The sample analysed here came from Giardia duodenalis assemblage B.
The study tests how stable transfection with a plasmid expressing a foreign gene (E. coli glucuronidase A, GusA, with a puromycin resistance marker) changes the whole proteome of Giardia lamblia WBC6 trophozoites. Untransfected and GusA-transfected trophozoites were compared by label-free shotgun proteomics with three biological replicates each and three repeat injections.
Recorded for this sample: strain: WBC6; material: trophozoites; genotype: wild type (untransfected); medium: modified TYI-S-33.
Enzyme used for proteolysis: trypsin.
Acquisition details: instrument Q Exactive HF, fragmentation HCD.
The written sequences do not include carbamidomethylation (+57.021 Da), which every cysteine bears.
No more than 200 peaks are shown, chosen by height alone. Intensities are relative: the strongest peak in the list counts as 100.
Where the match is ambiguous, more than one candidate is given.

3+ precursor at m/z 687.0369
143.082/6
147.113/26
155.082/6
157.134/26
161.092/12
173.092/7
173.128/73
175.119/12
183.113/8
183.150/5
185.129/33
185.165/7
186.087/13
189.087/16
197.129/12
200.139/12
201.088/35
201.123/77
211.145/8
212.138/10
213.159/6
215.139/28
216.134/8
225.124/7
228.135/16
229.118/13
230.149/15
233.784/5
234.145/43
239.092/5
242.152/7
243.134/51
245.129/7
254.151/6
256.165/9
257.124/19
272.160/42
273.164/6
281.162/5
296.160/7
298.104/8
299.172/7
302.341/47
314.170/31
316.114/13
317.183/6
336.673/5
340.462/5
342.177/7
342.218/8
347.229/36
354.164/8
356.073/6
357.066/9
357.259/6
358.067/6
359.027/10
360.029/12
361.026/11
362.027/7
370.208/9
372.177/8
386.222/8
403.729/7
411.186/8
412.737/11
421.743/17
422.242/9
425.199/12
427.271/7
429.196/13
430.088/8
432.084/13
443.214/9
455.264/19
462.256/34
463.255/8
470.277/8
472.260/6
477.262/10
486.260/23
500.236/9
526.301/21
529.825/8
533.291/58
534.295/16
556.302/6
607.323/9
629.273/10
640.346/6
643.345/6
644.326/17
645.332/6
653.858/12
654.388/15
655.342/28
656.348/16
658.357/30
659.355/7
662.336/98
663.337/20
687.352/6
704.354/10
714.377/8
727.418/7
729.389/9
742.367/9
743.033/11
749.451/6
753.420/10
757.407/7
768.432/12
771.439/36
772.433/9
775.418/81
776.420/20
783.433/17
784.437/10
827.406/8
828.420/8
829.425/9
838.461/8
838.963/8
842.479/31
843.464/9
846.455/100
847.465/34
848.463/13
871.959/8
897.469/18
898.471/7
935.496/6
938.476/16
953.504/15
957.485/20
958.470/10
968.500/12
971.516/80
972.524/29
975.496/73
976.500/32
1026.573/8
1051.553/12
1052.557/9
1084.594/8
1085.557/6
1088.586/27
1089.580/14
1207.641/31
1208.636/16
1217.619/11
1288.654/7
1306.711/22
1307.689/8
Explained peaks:
* 147.113 = y1
* 234.145 = y2
* 347.229 = y3
* 462.256 = y4
* 533.291 = y5
* 662.336 = y6
* 775.418 = y7
* 846.455 = y8
* 975.496 = y9
* 1088.586 = y10
* 1217.619 = y11
* 1288.654 = y12
* 871.959 = y16^2
* 189.087 = b2
* 317.183 = b3
* 658.357 = b6
* 771.439 = b7
* 386.222 = b7^2
* 842.479 = b8
* 421.743 = b8^2
* 971.516 = b9
* 486.260 = b9^2
* 1084.594 = b10
* 607.323 = b11^2
* 216.134 = y2-H2O
* 644.326 = y6-H2O
* 757.407 = y7-H2O
* 829.425 = y8-NH3
* 957.485 = y9-H2O
* 958.470 = y9-NH3
* 299.172 = b3-H2O
* 640.346 = b6-H2O
* 753.420 = b7-H2O
* 412.737 = b8-H2O^2
* 953.504 = b9-H2O
* 477.262 = b9-H2O^2
* 161.092 = a2
* 157.134 = int LA-CO
* 173.092 = int AE-CO
* 173.128 = int LS-CO
* 183.113 = int LS-H2O
* 185.129 = int LA
* 201.088 = int AE
* 201.123 = int LS
* 212.138 = int TK-H2O
* 215.139 = int EL-CO
* 225.124 = int EL-H2O
* 229.118 = int DL
* 230.149 = int TK
* 243.134 = int EL
* 245.129 = int PF
* 296.160 = int LAE-H2O
* 298.104 = int EAD-H2O
* 314.170 = int LAE
* 316.114 = int EAD
* 354.164 = int ELE-H2O
* 372.177 = int ELE
* 429.196 = int LEAD
* 443.214 = int AELE
* 455.264 = int PPFL
* 470.277 = int KPPF
* 526.301 = int PPFLA
* 655.342 = int PPFLAE
* 422.242 = b8^2 M+1
* 463.255 = y4 M+1
* 534.295 = y5 M+1
* 645.332 = y6-H2O M+1
* 656.348 = int PPFLAE M+1
* 659.355 = b6 M+1
* 663.337 = y6 M+1
* 776.420 = y7 M+1
* 847.465 = y8 M+1
* 848.463 = y8 M+2
* 972.524 = b9 M+1
* 976.500 = y9 M+1
* 1089.580 = y10 M+1
Best hit: STKPPFLAELEALEADLSK (0.99)
Modified residues: none
Chemical formula: C93H151N21O31
Calculated monoisotopic mass: 2058.0885 Da
Mass error: +0.2 ppm
Intensity explained: 69%
Bond coverage: 15 of 18
Neutral mass: 2058.089 Da
Order taken from the database: S1-T2, P4-F6